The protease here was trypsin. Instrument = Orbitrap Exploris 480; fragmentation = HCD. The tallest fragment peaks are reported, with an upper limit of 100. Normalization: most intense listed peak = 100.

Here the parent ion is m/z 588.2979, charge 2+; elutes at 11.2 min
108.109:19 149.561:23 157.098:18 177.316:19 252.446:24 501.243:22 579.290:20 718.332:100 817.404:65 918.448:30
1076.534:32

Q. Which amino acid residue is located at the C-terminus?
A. It is arginine (R).

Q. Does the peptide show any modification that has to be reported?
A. No.

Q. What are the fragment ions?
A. {"y6": 718.332, "y7": 817.404, "y10": 1076.534, "y8": 918.448, "y9-H2O++": 501.243, "prec-H2O++": 579.290, "b2": 157.098}

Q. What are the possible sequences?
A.
- VGTTVEEDVAR, high, 99%

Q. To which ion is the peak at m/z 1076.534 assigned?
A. What appears at m/z 1076.534 is y10, namely the last 10 residues (GTTVEEDVAR), charge 1+.

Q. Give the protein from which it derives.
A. Dipeptide epimerase (CPZ25_008125, A0A4P9C774), residues 162 to 172.

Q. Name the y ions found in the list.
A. y6, y7, y8 and y10.

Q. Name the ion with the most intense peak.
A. Peak at m/z 718.332, assigned y6: the last 6 residues (EEDVAR), charge 1+.